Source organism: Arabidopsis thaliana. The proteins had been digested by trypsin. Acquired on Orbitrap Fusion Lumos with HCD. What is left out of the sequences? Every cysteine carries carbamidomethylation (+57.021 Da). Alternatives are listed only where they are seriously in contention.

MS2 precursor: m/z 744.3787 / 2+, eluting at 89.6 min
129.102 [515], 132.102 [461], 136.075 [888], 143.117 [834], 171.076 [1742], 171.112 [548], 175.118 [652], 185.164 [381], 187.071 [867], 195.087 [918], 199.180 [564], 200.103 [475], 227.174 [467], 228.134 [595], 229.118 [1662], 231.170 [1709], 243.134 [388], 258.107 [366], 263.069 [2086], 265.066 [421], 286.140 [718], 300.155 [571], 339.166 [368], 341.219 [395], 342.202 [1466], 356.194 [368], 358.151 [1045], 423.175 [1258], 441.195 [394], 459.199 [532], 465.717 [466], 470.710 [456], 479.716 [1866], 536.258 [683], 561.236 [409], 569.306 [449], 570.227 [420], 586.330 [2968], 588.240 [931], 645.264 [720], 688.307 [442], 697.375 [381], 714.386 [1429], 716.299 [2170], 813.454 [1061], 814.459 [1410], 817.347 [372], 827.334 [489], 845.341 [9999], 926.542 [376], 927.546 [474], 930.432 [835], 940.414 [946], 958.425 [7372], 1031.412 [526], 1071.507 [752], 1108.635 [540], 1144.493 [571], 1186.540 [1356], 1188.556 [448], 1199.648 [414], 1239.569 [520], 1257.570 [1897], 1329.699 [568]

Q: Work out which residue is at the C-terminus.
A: That is leucine or isoleucine (L/I).

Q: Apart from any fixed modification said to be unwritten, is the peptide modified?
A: No, none to report.

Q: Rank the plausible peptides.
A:
1. GHYTEGAELIDAVL - probable, 90%

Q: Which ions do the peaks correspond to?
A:
- 132.102: y1
- 136.075: imm. Y
- 143.117: int. AV-CO
- 171.112: int. AV
- 187.071: int. EG
- 195.087: b2
- 199.180: int. LI-CO
- 227.174: int. LI
- 229.118: int. ID
- 231.170: y2
- 243.134: int. EL
- 258.107: int. EGA
- 286.140: int. DAV
- 300.155: int. IDA
- 342.202: int. LID
- 358.151: b3
- 423.175: b8²⁺
- 459.199: b4
- 470.710: b9-H2O²⁺
- 479.716: b9²⁺
- 536.258: b10²⁺
- 570.227: b5-H2O
- 588.240: b5
- 645.264: b6
- 688.307: a7
- 716.299: b7
- 817.347: a8
- 827.334: b8-H2O
- 845.341: b8
- 930.432: a9
- 940.414: b9-H2O
- 958.425: b9
- 1071.507: b10
- 1186.540: b11
- 1239.569: b12-H2O
- 1257.570: b12

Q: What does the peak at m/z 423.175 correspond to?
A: The identity of the m/z 423.175 peak is b8²⁺: the first 8 residues (GHYTEGAE), charge 2+.

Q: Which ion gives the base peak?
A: m/z 845.341 is identified as b8, representing the first 8 residues (GHYTEGAE), charge 1+.